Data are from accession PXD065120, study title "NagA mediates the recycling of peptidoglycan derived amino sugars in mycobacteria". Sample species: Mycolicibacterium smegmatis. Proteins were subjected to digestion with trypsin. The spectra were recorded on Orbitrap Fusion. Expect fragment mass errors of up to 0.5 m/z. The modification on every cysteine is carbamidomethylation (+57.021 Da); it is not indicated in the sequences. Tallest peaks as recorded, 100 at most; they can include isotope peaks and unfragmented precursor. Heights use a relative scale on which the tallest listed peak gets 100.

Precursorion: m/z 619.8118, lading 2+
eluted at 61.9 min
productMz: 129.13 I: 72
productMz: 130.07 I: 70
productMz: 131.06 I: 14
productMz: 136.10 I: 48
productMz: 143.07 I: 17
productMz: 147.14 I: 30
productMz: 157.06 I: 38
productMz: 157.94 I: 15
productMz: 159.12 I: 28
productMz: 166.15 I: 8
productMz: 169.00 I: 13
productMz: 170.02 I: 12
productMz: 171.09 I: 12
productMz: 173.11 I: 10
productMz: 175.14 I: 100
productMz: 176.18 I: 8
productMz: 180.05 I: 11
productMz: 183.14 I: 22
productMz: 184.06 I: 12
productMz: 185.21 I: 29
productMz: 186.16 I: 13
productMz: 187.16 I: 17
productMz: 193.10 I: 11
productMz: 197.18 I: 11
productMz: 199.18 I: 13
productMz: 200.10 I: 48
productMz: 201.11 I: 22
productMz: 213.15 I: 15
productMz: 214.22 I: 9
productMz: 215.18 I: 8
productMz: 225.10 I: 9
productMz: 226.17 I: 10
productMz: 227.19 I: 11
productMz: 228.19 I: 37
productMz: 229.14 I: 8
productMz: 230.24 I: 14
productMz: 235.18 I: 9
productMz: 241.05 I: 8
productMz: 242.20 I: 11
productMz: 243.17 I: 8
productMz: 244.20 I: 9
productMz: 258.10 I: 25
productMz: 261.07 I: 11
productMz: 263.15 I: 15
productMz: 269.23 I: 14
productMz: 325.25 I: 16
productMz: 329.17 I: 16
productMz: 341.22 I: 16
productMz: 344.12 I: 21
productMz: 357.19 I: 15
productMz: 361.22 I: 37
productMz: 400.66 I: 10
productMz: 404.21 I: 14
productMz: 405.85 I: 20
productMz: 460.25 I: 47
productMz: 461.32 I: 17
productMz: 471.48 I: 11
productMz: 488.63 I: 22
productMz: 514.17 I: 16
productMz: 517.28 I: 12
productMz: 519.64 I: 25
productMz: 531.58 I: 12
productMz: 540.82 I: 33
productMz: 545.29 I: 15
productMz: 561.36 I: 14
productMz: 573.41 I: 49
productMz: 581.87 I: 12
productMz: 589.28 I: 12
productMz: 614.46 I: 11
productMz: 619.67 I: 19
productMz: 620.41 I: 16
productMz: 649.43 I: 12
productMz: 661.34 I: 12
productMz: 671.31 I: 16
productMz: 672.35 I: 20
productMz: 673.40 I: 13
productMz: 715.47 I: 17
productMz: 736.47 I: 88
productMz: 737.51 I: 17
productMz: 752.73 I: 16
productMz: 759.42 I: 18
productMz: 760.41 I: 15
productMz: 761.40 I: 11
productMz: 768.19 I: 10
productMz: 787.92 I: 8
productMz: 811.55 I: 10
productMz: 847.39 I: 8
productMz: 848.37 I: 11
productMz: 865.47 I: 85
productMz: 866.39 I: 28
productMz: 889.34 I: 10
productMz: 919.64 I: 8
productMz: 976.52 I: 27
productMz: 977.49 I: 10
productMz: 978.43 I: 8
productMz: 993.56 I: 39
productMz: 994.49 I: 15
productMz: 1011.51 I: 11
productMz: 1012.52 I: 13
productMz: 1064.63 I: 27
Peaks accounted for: 361.22 -> y2 +WR | 460.25 -> y3 +V | 573.41 -> y4 +L | 736.47 -> y5 +Y | 865.47 -> y6 +E | 993.56 -> y7 +Q | 1064.63 -> y8 +A | 847.39 -> y6-18 | 976.52 -> y7-17 | 228.19 -> b3-18 | 357.19 -> b4-17 | 147.14 -> a2 | 157.06 -> b2-18 or y1-18 | 175.14 -> y1 or b2 | 136.10 -> Y immonium | 159.12 -> W immonium | 461.32 -> y3 13C | 737.51 -> y5 13C | 866.39 -> y6 13C | 977.49 -> y7-17 13C | 994.49 -> y7 13C
Candidates, best first:
1. SSAQEYLVWR	99%
Elemental formula: C56H83N15O17
Calculated monoisotopic mass: 1237.6091 Da
Mass error: -0.1 ppm
Bonds covered: 7 of 9